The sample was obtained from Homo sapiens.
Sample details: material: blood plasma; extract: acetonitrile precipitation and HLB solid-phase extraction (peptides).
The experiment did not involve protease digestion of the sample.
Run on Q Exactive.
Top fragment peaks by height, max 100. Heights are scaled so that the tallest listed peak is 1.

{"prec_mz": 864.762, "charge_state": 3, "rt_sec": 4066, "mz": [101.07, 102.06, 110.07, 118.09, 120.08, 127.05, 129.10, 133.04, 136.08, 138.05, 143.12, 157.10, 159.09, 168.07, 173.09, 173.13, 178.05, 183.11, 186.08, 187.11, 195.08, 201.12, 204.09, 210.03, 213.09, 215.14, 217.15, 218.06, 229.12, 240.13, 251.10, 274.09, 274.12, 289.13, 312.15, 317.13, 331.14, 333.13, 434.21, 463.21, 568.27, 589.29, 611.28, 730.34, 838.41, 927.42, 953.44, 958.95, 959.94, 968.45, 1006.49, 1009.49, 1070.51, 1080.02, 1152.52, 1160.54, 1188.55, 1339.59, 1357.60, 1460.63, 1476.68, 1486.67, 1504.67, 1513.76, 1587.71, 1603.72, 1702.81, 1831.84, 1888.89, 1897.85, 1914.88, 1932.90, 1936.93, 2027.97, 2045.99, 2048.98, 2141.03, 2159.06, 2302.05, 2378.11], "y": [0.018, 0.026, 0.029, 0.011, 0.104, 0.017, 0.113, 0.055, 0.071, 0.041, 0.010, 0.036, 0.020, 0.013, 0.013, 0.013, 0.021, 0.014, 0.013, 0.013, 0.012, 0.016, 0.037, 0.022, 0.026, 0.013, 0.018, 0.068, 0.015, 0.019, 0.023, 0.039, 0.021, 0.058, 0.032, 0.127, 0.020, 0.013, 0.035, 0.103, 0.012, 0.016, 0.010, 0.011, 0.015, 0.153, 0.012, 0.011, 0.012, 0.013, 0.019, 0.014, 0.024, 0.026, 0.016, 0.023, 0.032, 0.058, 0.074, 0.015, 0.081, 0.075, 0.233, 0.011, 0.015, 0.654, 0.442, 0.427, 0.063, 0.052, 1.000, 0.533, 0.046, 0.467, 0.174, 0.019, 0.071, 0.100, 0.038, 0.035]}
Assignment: NC(+57.02)NAIRHFENTFVVETLIC(+57.02)GVV
Certainty: good
Formula: C113H178N32O34S2
Share of listed intensity explained: 80%
Species: Homo sapiens
Neutral mass: 2591.264 Da
Peak identities:
mz,ion
1914.88,b16-H2O
1603.72,b13
1932.90,b16
2027.97,b17-H2O
1702.81,b14
1831.84,b15
1504.67,b12
2045.99,b17
317.13,C(+57.02)GV internal
129.10,GV-CO internal
120.08,Imm-F
2159.06,b18
1476.68,a12
1486.67,b12-H2O
1357.60,b11
2141.03,b18-H2O
218.06,C(+57.02)G internal
1339.59,b11-H2O
133.04,Imm-C(cam)
2302.05,b19-NH3
157.10,GV internal
434.21,y4
1188.55,b20++
110.07,Imm-H
102.06,Imm-E
1080.02,b18++
274.12,IC(+57.02) internal
331.14,IC(+57.02)G internal
217.15,y2
201.12,VE-CO internal
229.12,VE internal
215.14,TL internal
118.09,y1